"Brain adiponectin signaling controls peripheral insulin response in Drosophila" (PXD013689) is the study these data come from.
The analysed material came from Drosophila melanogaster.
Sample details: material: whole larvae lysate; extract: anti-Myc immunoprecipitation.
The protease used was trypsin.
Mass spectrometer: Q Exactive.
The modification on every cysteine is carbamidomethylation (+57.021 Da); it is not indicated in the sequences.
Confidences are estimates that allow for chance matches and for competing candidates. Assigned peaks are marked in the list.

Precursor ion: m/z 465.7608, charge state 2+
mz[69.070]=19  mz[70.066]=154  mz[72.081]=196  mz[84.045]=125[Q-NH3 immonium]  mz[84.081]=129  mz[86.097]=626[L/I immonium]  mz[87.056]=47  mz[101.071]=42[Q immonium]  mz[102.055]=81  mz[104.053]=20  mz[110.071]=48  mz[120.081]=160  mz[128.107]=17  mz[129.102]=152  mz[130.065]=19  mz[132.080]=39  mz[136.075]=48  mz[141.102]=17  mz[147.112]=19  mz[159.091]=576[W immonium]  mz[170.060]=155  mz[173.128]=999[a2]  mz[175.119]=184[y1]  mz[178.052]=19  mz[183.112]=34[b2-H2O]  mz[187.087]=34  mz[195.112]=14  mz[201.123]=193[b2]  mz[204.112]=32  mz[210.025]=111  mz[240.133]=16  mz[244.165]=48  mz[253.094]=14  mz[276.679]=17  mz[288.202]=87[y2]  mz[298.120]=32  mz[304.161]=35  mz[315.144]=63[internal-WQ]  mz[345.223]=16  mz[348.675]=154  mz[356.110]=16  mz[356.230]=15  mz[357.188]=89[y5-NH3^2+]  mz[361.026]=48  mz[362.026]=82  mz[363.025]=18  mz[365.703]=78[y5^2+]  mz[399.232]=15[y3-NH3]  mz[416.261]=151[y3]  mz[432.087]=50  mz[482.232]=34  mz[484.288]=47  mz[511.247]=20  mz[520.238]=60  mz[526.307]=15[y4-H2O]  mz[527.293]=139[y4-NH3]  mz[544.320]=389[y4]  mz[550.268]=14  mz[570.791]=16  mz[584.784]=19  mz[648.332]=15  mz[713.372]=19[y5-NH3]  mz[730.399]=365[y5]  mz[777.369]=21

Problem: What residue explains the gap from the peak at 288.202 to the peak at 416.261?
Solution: A difference of 128.059 is observed; it matches glutamine (Q), residue mass 128.059.

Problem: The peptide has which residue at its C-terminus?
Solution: Arginine, symbol R.

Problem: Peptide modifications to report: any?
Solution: Nope.

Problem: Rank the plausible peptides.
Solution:
1) SLWQQIR (very high, 99%)

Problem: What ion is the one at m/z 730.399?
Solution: The ion y5 gives the peak at m/z 730.399; it corresponds to the last 5 residues (WQQIR), charge 1+.

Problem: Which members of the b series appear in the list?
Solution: b2.

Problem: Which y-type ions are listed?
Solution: y1, y2, y3, y4 and y5.